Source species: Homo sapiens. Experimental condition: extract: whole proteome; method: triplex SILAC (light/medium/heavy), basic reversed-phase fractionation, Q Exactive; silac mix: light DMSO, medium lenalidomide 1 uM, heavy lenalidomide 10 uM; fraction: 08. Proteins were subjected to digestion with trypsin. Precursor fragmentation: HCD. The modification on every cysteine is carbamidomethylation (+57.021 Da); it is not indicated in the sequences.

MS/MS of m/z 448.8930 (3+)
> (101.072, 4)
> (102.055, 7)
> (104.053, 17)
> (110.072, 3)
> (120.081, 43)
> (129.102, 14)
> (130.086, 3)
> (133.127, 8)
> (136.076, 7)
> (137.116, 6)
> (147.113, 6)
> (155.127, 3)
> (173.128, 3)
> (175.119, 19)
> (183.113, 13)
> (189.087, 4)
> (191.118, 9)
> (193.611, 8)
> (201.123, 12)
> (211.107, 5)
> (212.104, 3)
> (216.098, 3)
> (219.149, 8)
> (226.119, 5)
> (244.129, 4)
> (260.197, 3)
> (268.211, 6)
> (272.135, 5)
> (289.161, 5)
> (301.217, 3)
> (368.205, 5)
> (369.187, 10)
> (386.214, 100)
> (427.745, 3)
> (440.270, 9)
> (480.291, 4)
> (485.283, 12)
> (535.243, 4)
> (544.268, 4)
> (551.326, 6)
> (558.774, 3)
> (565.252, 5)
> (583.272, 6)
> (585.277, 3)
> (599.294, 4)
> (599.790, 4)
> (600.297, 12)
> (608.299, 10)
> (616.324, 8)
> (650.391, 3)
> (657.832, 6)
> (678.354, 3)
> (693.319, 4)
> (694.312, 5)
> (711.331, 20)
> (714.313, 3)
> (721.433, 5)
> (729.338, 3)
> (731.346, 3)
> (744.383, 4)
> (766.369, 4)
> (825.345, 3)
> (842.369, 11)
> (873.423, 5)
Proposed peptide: EVDKEQMVPNR (0.99)
Modifications: none
Theoretical neutral mass: 1343.6503 Da
Precursor error: +5.1 ppm
Share of listed intensity explained: 53%
Bonds covered: 8 of 10
Protein: E3 ubiquitin-protein ligase RNF168 (RNF168, Q8IYW5)
Protein's organism: Homo sapiens
Precursor neutral mass: 1343.657 Da
Order not fixed by the main ion series: E1-V2, D3-K4
Fragment assignments:
imm. Q: 101.072
a1: 102.055
imm. M: 104.053
y1: 175.119
y3 2+: 193.611
a2: 201.123
b2-H2O: 211.107
internal PN: 212.104
internal DK: 244.129
y2-NH3: 272.135
y2: 289.161
y3-H2O: 368.205
y3-NH3: 369.187
y3: 386.214
y4: 485.283
y9 2+: 558.774
b5-H2O: 583.272
y5-NH3: 599.294
y10-NH3 2+: 599.790
y5: 616.324
b6-H2O: 711.331
b6: 729.338
y6: 744.383
b7-H2O: 842.369
y7: 873.423